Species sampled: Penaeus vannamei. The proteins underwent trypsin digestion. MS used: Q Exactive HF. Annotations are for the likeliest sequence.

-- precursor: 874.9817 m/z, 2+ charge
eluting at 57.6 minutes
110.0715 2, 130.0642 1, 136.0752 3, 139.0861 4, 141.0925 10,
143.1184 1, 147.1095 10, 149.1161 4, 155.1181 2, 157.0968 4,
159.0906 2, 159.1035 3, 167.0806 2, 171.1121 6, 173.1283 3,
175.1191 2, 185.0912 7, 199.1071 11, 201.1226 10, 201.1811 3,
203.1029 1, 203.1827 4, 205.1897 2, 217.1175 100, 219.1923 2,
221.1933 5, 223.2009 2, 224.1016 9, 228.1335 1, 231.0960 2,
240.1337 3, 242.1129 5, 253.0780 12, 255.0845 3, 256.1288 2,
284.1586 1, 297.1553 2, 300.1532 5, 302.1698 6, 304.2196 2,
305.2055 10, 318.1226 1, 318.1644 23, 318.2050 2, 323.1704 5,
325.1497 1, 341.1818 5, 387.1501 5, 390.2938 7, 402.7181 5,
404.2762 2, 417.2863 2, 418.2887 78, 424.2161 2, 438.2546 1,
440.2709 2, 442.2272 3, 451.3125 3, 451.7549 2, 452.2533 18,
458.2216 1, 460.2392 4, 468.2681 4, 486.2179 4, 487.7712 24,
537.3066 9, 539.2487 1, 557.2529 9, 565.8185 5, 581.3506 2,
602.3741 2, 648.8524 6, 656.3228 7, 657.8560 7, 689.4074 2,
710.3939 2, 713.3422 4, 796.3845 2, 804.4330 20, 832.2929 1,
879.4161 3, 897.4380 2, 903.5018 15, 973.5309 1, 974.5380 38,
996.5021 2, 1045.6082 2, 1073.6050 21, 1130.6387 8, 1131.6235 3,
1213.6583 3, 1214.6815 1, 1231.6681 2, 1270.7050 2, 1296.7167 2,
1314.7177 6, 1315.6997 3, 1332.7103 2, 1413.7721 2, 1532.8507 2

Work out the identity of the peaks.
y2 217.1175; y3 318.1644; b1 418.2887; b3 602.3741; b4 689.4074; b5 804.4330; b6 903.5018; b7 974.5380; b8 1073.6050; b9 1130.6387; b10 1231.6681; b11 1332.7103; b13 1532.8507; y2-H2O 199.1071; y3-H2O 300.1532; b10-H2O 1213.6583; b11-H2O 1314.7177; b12-H2O 1413.7721; a1 390.2938; a8 1045.6082; int VA-CO 143.1184; int VG 157.0968; int PS-H2O 167.0806; int VA 171.1121; int TV-CO 173.1283; int PS 185.0912; int TV 201.1226; int TT 203.1029; int AVG 228.1335; int TTV-H2O 284.1586; int TTV 302.1698; int PSSD 387.1501; int PSSDV 486.2179; int PSSDVA 557.2529

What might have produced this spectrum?
[iTRAQ8plex]-LPSSDVAVGTTVTPT
Chance of being right: 99%
Runners-up: none close

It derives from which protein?
Chymotrypsin BII (P36178), residues 153 to 167 (other genes whose proteins hold it: 1).

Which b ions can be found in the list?
b1, b3, b4, b5, b6, b7, b8, b9, b10, b11 and b13.

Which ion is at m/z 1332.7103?
m/z 1332.7103 corresponds to b11, i.e. the first 11 residues (LPSSDVAVGTT), charge 1+.

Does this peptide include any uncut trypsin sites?
Zero missed sites.